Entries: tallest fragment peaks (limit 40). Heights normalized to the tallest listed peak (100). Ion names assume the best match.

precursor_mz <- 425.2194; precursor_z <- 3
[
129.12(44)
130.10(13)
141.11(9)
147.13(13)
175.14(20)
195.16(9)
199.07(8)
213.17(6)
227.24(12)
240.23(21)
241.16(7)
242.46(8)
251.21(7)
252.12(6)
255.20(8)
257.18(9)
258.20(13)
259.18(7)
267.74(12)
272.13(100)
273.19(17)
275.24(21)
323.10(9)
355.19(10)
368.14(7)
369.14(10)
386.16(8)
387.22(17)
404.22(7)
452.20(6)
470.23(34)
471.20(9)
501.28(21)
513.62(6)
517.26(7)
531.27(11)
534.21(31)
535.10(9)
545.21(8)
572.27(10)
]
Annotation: 147.13 (y1 +K), 275.24 (y2 +K), 404.22 (y3 +E), 501.28 (y4 +P), 251.21 (y4²⁺), 572.27 (y5 +A), 258.20 (b2 +KE), 534.21 (b4 +EM(+15.99)), 267.74 (b4²⁺), 129.12 (y1-H2O), 257.18 (y2-H2O), 386.16 (y3-H2O), 240.23 (b2-H2O), 369.14 (b3-H2O), 517.26 (b4-NH3), 387.22 (b3 or b7²⁺), 535.10 (b4 M+1)
Best match: KEEM(+15.99)PAAPEKK, probability 0.99
Modified residues: oxidation on M4; Molecular formula: C54H92N14O19S; Mass error: -1.6 ppm; Explained intensity: 44%; Source protein: Neurofilament heavy polypeptide (Nefh, P19246); Organism: Mus musculus; Residues the ladder does not order: K1-E2, E3-M4, P5-A6

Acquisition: Sample organism: Mus musculus. Sample conditions: material: spinal cord lysate; extract: SDS-PAGE gel slice, in-gel trypsin digest. Mass spectrometer used: Orbitrap Fusion Lumos. Fragment tolerance: 0.5 m/z.